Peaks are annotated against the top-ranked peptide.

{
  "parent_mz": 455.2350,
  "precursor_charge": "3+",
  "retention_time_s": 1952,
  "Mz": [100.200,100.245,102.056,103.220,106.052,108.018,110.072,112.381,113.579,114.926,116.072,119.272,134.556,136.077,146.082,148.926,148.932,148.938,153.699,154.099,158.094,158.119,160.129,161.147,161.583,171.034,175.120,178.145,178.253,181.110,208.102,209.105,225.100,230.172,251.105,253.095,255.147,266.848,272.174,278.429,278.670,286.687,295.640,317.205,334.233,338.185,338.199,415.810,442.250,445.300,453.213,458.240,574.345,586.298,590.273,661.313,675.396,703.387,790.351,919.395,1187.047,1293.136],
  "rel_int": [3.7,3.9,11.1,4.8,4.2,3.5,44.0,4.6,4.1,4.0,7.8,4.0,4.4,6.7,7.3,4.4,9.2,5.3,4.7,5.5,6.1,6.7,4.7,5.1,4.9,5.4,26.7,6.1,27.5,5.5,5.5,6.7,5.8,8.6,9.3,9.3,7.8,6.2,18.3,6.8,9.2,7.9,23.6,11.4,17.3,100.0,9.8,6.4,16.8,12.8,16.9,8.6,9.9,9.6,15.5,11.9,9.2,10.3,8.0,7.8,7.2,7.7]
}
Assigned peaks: {"y1 +R": 175.120, "y2 +Y": 338.185, "y3 +D": 453.213, "y4 +H": 590.273, "y4++": 295.640, "y5 +A": 661.313, "y6 +E": 790.351, "y7 +E": 919.395, "b2 +SK(tmt)": 445.300, "b3 +E": 574.345, "b4 +E": 703.387, "y1-NH3": 158.094, "b3-H2O++": 278.670, "a4": 675.396, "AH-CO internal": 181.110, "AH internal": 209.105, "HD-CO internal": 225.100, "HD internal": 253.095, "imm(E)": 102.056, "imm(H)": 110.072, "imm(Y)": 136.077, "tag ion": 230.172}
Peptide candidates:
#1 SK(tmt)EEAHDYR | 99%
Chemical formula: C55[13C]4H91N16[15N]O20
Precursor error: +7.4 ppm
Backbone bonds with an ion: 7 of 8
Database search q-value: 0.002
Taxon: Desulfitobacterium hafniense
Measured neutral mass: 1362.683 Da
Residues whose order the peaks leave open: S1-K2

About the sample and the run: The sample was sourced from Desulfitobacterium hafniense DCB-2. The sample: strain: DCB-2; material: cells; extract: OFF-Gel peptide fraction; fraction: 05. Peptides were produced with trypsin as the protease. Acquired on Orbitrap Fusion Lumos with HCD.